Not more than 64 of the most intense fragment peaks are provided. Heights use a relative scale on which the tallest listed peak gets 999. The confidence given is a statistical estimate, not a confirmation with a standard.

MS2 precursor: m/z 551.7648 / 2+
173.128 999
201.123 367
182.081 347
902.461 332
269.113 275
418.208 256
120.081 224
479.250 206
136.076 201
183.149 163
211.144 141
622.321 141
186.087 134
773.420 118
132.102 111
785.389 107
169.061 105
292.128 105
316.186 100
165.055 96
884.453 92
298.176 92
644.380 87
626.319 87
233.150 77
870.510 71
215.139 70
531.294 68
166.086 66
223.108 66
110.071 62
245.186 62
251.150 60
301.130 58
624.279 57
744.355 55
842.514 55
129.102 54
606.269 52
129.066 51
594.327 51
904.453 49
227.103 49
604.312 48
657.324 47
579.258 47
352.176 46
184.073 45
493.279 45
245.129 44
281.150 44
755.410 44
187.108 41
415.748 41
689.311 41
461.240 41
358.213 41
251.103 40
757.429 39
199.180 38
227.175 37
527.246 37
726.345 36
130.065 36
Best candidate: GQSGFFPLSY, 99%
Precursor mass error: +1.8 ppm | Taxon: Homo sapiens | Measured neutral mass: 1101.515 Da | Order not fixed by the main ion series: G1-Q2, S3-F5, P7-L8
Labelled peaks: 120.081 [immonium F]; 136.076 [immonium Y]; 169.061 [b2-NH3]; 182.081 [y1]; 186.087 [b2]; 251.103 [y2-H2O]; 269.113 [y2]; 292.128 [internal SGF]; 298.176 [internal PLS]; 358.213 [internal FPL]; 461.240 [y4-H2O]; 479.250 [y4]; 606.269 [b6-H2O]; 624.279 [b6]; 626.319 [y5]
Apparently also in the isolation window: SLEELLHYV [z=2] - 201.123 [b2]; 281.150 [y2]; 418.208 [y3]; 531.294 [y4]; 644.380 [y5]; 773.420 [y6]; 902.461 [y7]

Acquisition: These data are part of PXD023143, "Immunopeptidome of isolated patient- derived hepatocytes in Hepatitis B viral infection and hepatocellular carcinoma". The sample material stems from Homo sapiens. Sample details: extract: HLA-I bound peptides (immunoprecipitation). A protease was not used on the sample before the peptides were measured. Recorded with HCD fragmentation (instrument: Orbitrap Fusion Lumos).